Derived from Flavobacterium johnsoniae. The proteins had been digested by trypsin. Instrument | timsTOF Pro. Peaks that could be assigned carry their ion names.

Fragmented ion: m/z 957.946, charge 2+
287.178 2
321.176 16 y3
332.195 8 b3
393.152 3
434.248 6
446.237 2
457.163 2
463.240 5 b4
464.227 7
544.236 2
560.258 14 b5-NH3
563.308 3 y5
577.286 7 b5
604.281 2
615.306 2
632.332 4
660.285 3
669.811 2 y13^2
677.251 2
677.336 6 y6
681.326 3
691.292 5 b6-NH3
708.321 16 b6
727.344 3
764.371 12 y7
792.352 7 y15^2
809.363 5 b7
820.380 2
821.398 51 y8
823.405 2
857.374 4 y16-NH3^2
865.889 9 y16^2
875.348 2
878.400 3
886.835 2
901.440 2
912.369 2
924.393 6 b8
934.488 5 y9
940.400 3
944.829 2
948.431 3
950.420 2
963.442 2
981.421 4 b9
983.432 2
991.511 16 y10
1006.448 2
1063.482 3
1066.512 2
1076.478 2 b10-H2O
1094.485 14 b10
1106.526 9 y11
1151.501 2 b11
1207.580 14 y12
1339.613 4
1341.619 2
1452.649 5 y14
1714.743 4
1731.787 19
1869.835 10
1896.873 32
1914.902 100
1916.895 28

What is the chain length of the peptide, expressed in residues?
Residue count: 18.

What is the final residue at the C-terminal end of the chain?
Lysine, symbol K.

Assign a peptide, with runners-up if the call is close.
AIFMNMTDGIGSNEISSK
Posterior probability: 0.99

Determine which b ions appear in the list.
b3, b4, b5, b6, b7, b8, b9, b10 and b11.

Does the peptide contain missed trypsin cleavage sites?
It has none.